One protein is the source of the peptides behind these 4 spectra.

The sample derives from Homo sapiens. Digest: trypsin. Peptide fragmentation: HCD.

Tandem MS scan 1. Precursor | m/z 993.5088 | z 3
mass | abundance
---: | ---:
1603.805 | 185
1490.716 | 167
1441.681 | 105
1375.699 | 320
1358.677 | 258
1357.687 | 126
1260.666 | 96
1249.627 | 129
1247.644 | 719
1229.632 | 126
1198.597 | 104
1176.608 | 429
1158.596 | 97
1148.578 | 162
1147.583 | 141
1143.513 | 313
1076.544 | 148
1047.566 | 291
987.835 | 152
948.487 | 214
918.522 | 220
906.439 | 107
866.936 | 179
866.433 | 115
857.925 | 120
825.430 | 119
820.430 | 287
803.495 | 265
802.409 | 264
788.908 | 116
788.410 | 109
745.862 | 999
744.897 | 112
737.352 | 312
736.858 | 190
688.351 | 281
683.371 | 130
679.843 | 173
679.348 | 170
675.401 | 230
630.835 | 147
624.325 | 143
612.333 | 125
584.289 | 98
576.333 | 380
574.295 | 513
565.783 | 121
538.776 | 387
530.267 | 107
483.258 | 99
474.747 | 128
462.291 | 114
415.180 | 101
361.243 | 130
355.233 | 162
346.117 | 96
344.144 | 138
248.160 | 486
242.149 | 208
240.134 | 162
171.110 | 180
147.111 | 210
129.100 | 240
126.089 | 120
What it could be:
- (ac)-KALQEAHQQALDDLQAEEDKVNTLTK: 0.99
Annotation: 147.111 is y1+ | 248.160 is y2+ | 361.243 is y3+ | 462.291 is y4+ | 576.333 is y5+ | 675.401 is y6+ | 803.495 is y7+ | 918.522 is y8+ | 1047.566 is y9+ | 1176.608 is y10+ | 1247.644 is y11+ | 624.325 is y11++ | 744.897 is y13++ | 1148.578 is y20++ | 171.110 is b1+ | 242.149 is b2+ | 355.233 is b3+ | 612.333 is b5+ | 683.371 is b6+ | 820.430 is b7+ | 948.487 is b8+ | 474.747 is b8++ | 1076.544 is b9+ | 538.776 is b9++ | 1147.583 is b10+ | 574.295 is b10++ | 1260.666 is b11+ | 630.835 is b11++ | 1375.699 is b12+ | 688.351 is b12++ | 1490.716 is b13+ | 745.862 is b13++ | 1603.805 is b14+ | 802.409 is b14++ | 866.433 is b15++ | 129.100 is y1-H2O+ | 1158.596 is y10-H2O+ | 1229.632 is y11-H2O+ | 530.267 is b9-NH3++ | 565.783 is b10-NH3++ | 1357.687 is b12-H2O+ | 1358.677 is b12-NH3+ | 679.348 is b12-H2O++ | 679.843 is b12-NH3++ | 736.858 is b13-H2O++ | 737.352 is b13-NH3++ | 857.925 is b15-NH3++ | 987.835 is prec-NH3+++ | 344.144 is int. LDD | 415.180 is int. ALDD | 866.936 is b15++ isotope

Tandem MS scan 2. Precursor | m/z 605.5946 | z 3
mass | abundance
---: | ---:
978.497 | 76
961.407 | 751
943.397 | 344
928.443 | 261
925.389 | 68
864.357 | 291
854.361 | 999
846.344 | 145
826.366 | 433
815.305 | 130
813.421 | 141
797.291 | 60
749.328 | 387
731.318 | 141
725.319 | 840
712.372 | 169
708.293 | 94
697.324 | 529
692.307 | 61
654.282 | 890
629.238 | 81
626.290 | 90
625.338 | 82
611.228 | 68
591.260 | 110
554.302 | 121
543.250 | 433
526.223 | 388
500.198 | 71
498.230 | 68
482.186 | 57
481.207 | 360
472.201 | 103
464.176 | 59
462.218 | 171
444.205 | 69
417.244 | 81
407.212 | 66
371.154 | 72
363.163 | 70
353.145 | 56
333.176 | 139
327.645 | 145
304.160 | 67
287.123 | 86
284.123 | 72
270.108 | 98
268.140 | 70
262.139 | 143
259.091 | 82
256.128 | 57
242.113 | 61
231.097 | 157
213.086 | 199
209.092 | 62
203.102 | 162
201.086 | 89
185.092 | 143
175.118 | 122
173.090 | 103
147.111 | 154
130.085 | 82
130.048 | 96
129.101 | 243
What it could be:
- (pyro)-QREEQAEPDGTEEADK: 0.99
Annotation: 147.111 is y1+ | 262.139 is y2+ | 333.176 is y3+ | 462.218 is y4+ | 591.260 is y5+ | 692.307 is y6+ | 749.328 is y7+ | 864.357 is y8+ | 961.407 is y9+ | 481.207 is y9++ | 268.140 is b2+ | 526.223 is b4+ | 654.282 is b5+ | 327.645 is b5++ | 725.319 is b6+ | 363.163 is b6++ | 854.361 is b7+ | 129.101 is y1-H2O+ | 130.085 is y1-NH3+ | 444.205 is y4-H2O+ | 731.318 is y7-H2O+ | 846.344 is y8-H2O+ | 943.397 is y9-H2O+ | 472.201 is y9-H2O++ | 708.293 is b6-NH3+ | 498.230 is a4+ | 626.290 is a5+ | 697.324 is a6+ | 826.366 is a7+ | 173.090 is int. AE-CO | 185.092 is int. PD-CO | 201.086 is int. AE | 203.102 is int. TE-CO | 213.086 is int. PD | 231.097 is int. TE | 259.091 is int. EE | 270.108 is int. PDG | 371.154 is int. PDGT | 500.198 is int. PDGTE | 543.250 is int. REEQ | 629.238 is int. PDGTEE

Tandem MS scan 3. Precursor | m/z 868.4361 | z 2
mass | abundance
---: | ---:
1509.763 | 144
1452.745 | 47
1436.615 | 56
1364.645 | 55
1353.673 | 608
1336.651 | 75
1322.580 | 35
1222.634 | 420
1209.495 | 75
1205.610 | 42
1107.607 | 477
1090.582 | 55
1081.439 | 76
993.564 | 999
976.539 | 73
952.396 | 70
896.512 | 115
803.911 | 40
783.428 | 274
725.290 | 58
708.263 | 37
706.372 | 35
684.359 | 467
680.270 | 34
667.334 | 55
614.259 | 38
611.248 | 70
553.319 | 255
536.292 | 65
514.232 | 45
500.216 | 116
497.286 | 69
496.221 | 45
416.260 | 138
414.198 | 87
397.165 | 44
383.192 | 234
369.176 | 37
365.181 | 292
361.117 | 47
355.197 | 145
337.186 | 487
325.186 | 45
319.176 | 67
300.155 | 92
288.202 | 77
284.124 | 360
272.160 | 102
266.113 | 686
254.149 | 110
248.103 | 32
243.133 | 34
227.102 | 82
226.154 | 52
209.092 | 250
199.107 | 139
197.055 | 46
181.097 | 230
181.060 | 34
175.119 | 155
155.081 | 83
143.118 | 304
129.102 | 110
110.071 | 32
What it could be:
- (ac)-SPGVMDNPLVMHQLR: 0.99
Annotation: 175.119 is y1+ | 288.202 is y2+ | 416.260 is y3+ | 553.319 is y4+ | 684.359 is y5+ | 783.428 is y6+ | 896.512 is y7+ | 993.564 is y8+ | 497.286 is y8++ | 1107.607 is y9+ | 1222.634 is y10+ | 1353.673 is y11+ | 1452.745 is y12+ | 1509.763 is y13+ | 803.911 is y14++ | 227.102 is b2+ | 284.124 is b3+ | 383.192 is b4+ | 514.232 is b5+ | 536.292 is y4-NH3+ | 667.334 is y5-NH3+ | 976.539 is y8-NH3+ | 1090.582 is y9-NH3+ | 1205.610 is y10-NH3+ | 1336.651 is y11-NH3+ | 209.092 is b2-H2O+ | 266.113 is b3-H2O+ | 365.181 is b4-H2O+ | 496.221 is b5-H2O+ | 611.248 is b6-H2O+ | 725.290 is b7-H2O+ | 199.107 is a2+ | 355.197 is a4+ | 155.081 is int. PG | 254.149 is int. PGV | 325.186 is int. NPL | 361.117 is int. MDN | 397.165 is int. MHQ | 500.216 is int. PGVMD | 614.259 is int. PGVMDN | 706.372 is int. PLVMHQ | 110.071 is imm. H

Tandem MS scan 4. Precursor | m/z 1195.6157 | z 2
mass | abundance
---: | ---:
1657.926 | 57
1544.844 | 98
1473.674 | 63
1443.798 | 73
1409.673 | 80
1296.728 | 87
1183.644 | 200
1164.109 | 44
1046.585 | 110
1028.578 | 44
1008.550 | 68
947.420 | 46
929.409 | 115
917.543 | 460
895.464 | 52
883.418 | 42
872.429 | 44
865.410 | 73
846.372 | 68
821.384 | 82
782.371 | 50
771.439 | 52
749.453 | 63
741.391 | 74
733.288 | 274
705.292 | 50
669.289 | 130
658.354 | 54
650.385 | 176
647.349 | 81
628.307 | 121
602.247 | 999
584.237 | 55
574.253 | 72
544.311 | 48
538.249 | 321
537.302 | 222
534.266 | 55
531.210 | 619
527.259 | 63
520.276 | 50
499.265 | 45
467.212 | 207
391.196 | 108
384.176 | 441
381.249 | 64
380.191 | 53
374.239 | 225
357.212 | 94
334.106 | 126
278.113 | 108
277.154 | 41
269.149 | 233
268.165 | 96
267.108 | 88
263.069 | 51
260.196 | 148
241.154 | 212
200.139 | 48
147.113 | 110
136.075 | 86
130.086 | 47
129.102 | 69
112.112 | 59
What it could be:
- (ac)-IEDMAMLTFLHEPAVLYNLK: 0.99
Annotation: 147.113 is y1+ | 260.196 is y2+ | 374.239 is y3+ | 537.302 is y4+ | 650.385 is y5+ | 749.453 is y6+ | 917.543 is y8+ | 1046.585 is y9+ | 1183.644 is y10+ | 1296.728 is y11+ | 1443.798 is y12+ | 1544.844 is y13+ | 1657.926 is y14+ | 531.210 is b4+ | 602.247 is b5+ | 733.288 is b6+ | 846.372 is b7+ | 947.420 is b8+ | 1473.674 is b12+ | 821.384 is b14++ | 129.102 is y1-H2O+ | 130.086 is y1-NH3+ | 357.212 is y3-NH3+ | 520.276 is y4-NH3+ | 1028.578 is y9-H2O+ | 584.237 is b5-H2O+ | 929.409 is b8-H2O+ | 574.253 is a5+ | 705.292 is a6+ | 267.108 is int. HE | 268.165 is int. PAV | 277.154 is int. LY | 278.113 is int. YN | 380.191 is int. LHE | 381.249 is int. PAVL | 391.196 is int. LYN | 499.265 is int. TFLH | 527.259 is int. FLHE | 544.311 is int. PAVLY | 658.354 is int. PAVLYN | 136.075 is imm. Y

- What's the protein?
  Myosin-7 (MYH7, P12883).